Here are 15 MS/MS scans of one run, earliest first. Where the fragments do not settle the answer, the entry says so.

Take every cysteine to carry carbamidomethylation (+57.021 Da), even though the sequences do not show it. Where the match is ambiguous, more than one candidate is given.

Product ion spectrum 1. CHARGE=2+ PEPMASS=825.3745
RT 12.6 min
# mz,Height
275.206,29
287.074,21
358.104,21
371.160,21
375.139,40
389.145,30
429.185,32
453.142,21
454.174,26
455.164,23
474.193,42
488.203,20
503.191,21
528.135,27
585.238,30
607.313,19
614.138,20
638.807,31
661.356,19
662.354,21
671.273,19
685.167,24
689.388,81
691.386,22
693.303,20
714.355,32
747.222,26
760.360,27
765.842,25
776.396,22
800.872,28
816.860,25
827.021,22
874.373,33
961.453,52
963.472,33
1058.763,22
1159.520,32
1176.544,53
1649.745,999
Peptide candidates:
1. MNEVQSGQN[Deamidated]GEEAKK: 85%
Peaks accounted for: y2 at 275.21; b3-NH3 at 358.10; b3 at 375.14; b4 at 474.19; b5-NH3 at 585.24; y6 at 661.36; b6-H2O at 671.27; precursor-NH3(2+) at 816.86; b8 at 874.37; y9 at 961.45; y11-NH3 at 1159.52; y11 at 1176.54; precursor at 1649.75

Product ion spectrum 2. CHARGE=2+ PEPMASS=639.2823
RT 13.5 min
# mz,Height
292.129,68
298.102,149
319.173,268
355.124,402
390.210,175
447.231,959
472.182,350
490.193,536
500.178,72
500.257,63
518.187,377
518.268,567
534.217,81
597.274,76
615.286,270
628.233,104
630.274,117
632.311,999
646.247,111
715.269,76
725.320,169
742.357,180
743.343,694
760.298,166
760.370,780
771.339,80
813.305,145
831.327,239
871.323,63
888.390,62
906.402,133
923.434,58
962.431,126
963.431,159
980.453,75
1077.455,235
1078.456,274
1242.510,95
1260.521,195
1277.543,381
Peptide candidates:
1. [Glu->pyro-Glu]-EADGYQNAGASGR: 40%
Peaks accounted for: int(YQ) at 292.13; b3 at 298.10; y3 at 319.17; b4 at 355.12; y4 at 390.21; y5 at 447.23; a5 at 490.19; b5-H2O at 500.18; y6-H2O at 500.26; b5 at 518.19; y6 at 518.27; y7-NH3 at 615.29; b6-H2O at 628.23; precursor-H2O(2+) at 630.27; y7 at 632.31; b6 at 646.25; y8-H2O at 742.36; y8-NH3 at 743.34; y8 at 760.37; b8 at 831.33; b9-NH3 at 871.32; y9-NH3 at 906.40; y9 at 923.43; y10-NH3 at 963.43; y10 at 980.45; y11-NH3 at 1078.46; precursor at 1277.54

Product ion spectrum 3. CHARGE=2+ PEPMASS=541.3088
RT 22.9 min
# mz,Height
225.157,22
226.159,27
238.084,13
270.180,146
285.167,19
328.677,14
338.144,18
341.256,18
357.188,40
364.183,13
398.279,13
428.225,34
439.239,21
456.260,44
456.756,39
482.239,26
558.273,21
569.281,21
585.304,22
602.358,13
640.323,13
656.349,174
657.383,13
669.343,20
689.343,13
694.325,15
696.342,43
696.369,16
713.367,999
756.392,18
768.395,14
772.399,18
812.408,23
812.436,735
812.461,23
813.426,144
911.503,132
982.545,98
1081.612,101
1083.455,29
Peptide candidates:
1. VAVVGAT[Dehydrated]GNVGR: 85%
Peaks accounted for: b3 at 270.18; y7(2+) at 328.68; y8(2+) at 357.19; y4-NH3 at 428.23; y10(2+) at 456.26; y6 at 585.30; y7 at 656.35; y8-NH3 at 696.34; y8 at 713.37; y9 at 812.44; y10 at 911.50; y11 at 982.55; precursor at 1081.61

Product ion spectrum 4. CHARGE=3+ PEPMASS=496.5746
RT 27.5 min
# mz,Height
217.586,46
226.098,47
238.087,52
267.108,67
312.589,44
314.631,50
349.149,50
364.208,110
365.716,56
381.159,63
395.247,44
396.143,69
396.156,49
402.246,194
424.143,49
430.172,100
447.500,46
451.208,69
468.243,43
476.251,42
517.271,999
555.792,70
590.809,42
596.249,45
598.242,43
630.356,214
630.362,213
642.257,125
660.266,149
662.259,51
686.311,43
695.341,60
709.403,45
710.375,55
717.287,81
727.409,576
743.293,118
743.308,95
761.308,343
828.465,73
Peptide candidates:
1. TEEHYTPLN[Deamidated]NIR: 90%
Peaks accounted for: int(EH) at 267.11; y6(2+) at 364.21; b6(2+) at 381.16; y3 at 402.25; int(EHY) at 430.17; y4 at 517.27; y9-H2O(2+) at 555.79; y5 at 630.36; b5-H2O at 642.26; b5 at 660.27; y6-NH3 at 710.38; y6 at 727.41; b6-H2O at 743.29; b6 at 761.31; y7 at 828.47

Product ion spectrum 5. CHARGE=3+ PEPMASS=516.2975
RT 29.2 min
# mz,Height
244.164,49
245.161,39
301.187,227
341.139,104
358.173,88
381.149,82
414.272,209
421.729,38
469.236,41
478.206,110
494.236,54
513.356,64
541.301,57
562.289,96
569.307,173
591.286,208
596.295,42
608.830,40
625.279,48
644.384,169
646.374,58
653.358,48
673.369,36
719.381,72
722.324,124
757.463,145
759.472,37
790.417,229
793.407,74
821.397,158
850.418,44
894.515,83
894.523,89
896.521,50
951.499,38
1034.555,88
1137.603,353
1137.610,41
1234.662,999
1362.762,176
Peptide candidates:
1. ALKPGADHIMVIGPK: 99%
Peaks accounted for: y2 at 244.16; y3 at 301.19; int(GADH) at 381.15; y4 at 414.27; int(PGADH) at 478.21; y11(2+) at 569.31; int(PGADHI) at 591.29; y12-H2O(2+) at 608.83; y6 at 644.38; b7 at 653.36; y13-NH3(2+) at 673.37; y7 at 757.46; b8 at 790.42; y8 at 894.52; b10 at 1034.56; y11 at 1137.61; y12 at 1234.66; y13 at 1362.76

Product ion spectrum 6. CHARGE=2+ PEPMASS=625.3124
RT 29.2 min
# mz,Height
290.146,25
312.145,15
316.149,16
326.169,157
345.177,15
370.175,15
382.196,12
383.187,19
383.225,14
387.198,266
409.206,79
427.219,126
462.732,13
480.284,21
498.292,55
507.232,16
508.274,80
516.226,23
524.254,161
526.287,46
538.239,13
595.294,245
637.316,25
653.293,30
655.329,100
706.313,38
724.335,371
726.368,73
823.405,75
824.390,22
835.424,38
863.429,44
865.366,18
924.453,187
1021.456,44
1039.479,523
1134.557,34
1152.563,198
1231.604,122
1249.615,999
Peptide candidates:
1. PIDTVEAHPDR: 99%
Peaks accounted for: y2 at 290.15; int(DTV) at 316.15; b3 at 326.17; y3-NH3 at 370.18; y3 at 387.20; b4-H2O at 409.21; b4 at 427.22; y8(2+) at 462.73; a5 at 498.29; y4-NH3 at 507.23; b5-H2O at 508.27; y4 at 524.25; b5 at 526.29; y5 at 595.29; b6-H2O at 637.32; b6 at 655.33; y6 at 724.34; b7 at 726.37; y7 at 823.41; b8 at 863.43; y8 at 924.45; y9 at 1039.48; y10-H2O at 1134.56; y10 at 1152.56; precursor at 1249.62

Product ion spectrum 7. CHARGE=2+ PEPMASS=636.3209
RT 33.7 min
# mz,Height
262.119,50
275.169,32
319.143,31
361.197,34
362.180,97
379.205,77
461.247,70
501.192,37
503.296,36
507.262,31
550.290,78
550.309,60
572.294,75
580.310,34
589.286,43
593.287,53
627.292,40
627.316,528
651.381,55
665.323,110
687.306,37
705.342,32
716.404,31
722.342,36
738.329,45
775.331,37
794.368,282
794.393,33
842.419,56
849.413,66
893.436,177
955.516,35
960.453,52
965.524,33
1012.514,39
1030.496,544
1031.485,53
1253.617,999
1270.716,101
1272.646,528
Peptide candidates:
1. QLHVEDAGQFK: 99%
Peaks accounted for: b3-H2O at 361.20; b3-NH3 at 362.18; b3 at 379.21; b4-NH3 at 461.25; y5 at 550.29; y10(2+) at 572.29; precursor-H2O(2+) at 627.32; y6 at 665.32; b6 at 722.34; y7 at 794.37; y8 at 893.44; b9-H2O at 960.45; y9 at 1030.50

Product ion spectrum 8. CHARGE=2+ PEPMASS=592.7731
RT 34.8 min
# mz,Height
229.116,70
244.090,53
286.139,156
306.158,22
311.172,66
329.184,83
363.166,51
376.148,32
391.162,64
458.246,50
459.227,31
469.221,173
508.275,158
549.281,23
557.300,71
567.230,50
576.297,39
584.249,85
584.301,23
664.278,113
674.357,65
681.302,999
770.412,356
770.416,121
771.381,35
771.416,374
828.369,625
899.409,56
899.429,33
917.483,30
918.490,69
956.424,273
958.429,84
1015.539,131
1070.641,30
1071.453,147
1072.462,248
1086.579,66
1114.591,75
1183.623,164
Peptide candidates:
1. IDGAFPDYMR: 99%
Peaks accounted for: b2 at 229.12; int(DGA) at 244.09; b3 at 286.14; y2 at 306.16; int(PDY) at 376.15; int(DGAF) at 391.16; y3 at 469.22; y4 at 584.25; y5-NH3 at 664.28; y5 at 681.30; y6 at 828.37; y7 at 899.41; y8 at 956.42; y9 at 1071.45

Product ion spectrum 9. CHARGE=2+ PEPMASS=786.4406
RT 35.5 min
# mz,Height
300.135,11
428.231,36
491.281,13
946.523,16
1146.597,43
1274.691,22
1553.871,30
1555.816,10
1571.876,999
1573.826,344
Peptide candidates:
1. LGAEVRPVSSGTGTLK: 60%
Peaks accounted for: y10 at 946.52; precursor at 1571.88

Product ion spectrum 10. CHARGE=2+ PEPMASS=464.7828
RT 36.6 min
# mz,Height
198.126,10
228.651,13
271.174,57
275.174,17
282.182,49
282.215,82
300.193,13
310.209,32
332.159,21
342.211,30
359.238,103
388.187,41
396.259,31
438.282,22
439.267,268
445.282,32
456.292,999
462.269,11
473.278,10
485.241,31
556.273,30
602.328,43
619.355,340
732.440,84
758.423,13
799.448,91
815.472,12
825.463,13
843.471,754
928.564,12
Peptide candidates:
1. LT[Dehydrated]LYPALR: 90%
Peaks accounted for: y4(2+) at 228.65; y2-NH3 at 271.17; int(PAL) at 282.18; a3 at 282.22; b3 at 310.21; int(YPA) at 332.16; y3-NH3 at 342.21; y3 at 359.24; y4-H2O at 438.28; y4-NH3 at 439.27; a4 at 445.28; y4 at 456.29; b4 at 473.28; y5-NH3 at 602.33; y5 at 619.36; y6 at 732.44; y7 at 815.47; precursor at 928.56

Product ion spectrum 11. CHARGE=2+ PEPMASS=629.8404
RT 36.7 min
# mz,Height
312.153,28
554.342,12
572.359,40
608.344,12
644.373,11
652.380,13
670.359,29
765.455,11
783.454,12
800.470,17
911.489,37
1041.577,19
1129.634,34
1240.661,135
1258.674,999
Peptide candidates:
1. ESIELDQIRR: 90%
Peaks accounted for: b3-H2O at 312.15; y4 at 572.36; y5-NH3 at 670.36; y6-NH3 at 783.45; y6 at 800.47; y7-H2O at 911.49; y9 at 1129.63; precursor at 1258.67

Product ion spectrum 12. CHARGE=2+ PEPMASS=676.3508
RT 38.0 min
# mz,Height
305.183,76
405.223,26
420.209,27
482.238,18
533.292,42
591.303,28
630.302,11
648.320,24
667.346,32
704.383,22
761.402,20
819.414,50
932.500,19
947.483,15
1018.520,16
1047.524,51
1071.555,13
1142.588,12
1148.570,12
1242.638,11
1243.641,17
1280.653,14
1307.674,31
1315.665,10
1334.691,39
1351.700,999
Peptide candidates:
1. HT[Dehydrated]LAWLDLDTGK: 85%
Peaks accounted for: y3 at 305.18; b4 at 405.22; y4 at 420.21; y5 at 533.29; b5 at 591.30; y6-H2O at 630.30; y6 at 648.32; precursor-H2O(2+) at 667.35; b6 at 704.38; y7 at 761.40; b7 at 819.41; b8 at 932.50; y8 at 947.48; y9 at 1018.52; b9 at 1047.52; b10 at 1148.57; precursor at 1351.70

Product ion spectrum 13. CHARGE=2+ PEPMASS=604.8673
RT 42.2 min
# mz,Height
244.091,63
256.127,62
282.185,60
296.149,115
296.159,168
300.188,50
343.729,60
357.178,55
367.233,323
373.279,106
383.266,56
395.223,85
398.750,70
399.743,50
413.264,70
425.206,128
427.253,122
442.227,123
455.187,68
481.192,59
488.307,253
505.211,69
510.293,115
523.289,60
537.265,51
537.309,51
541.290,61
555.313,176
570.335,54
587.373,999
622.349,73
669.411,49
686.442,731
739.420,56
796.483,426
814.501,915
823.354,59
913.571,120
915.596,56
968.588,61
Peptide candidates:
1. [Glu->pyro-Glu]-EIAVQVVDILK: 75%
Peaks accounted for: b3 at 296.16; y6(2+) at 343.73; a4 at 367.23; y3 at 373.28; b4 at 395.22; y7-H2O(2+) at 398.75; int(VVDI) at 427.25; int(QVVD) at 442.23; y4 at 488.31; b5 at 523.29; y5 at 587.37; b6 at 622.35; y6-NH3 at 669.41; y6 at 686.44; y7-H2O at 796.48; y7 at 814.50; y8 at 913.57

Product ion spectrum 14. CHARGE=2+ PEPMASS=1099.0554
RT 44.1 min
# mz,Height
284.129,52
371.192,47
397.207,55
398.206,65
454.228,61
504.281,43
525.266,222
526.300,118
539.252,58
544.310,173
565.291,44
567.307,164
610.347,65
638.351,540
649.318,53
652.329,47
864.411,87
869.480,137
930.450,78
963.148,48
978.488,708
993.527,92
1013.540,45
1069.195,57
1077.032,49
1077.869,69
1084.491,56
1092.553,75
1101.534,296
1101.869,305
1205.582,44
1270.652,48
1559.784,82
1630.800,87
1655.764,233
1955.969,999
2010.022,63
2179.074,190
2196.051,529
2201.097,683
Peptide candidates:
1. AGIPVEAPAWSLNQ[Deamidated]LCGSGLR: 30%
2. AGIPVEAPAWSLN[Deamidated]QLCGSGLR: 20%
Peaks accounted for under the best match: int(PVEA) at 397.21; b6 at 567.31; b7 at 638.35; y6 at 649.32; y18(2+) at 978.49; y10-NH3 at 1101.53; y11 at 1205.58; y14 at 1559.78; y15 at 1630.80; y18 at 1955.97

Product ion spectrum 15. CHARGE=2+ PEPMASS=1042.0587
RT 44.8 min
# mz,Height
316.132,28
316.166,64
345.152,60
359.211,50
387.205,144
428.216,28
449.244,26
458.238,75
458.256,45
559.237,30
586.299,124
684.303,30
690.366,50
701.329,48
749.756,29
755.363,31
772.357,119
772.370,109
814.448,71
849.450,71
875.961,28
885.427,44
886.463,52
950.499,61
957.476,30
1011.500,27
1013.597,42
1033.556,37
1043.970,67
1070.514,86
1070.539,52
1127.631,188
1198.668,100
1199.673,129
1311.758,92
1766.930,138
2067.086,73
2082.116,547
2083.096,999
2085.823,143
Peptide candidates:
1. ALMAAQN[Deamidated]AIANPLLDEVSLK: 95%
Peaks accounted for: b3 at 316.17; a4 at 359.21; b4 at 387.21; int(QN[Deamidated]AI) at 428.22; b5 at 458.24; b6 at 586.30; b7-NH3 at 684.30; y6 at 690.37; b7 at 701.33; b8 at 772.37; y17-NH3(2+) at 875.96; y9 at 1013.60; precursor-NH3(2+) at 1033.56; b11 at 1070.54; y10 at 1127.63; y11 at 1198.67; y11 iso1 at 1199.67; y12 at 1311.76

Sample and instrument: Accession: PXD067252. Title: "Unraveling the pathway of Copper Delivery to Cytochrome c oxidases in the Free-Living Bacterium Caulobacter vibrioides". The material is from Caulobacter vibrioides NA1000. Experimental condition: strain: NA1000; material: whole cells. For digestion, trypsin was used. The data come from timsTOF Pro.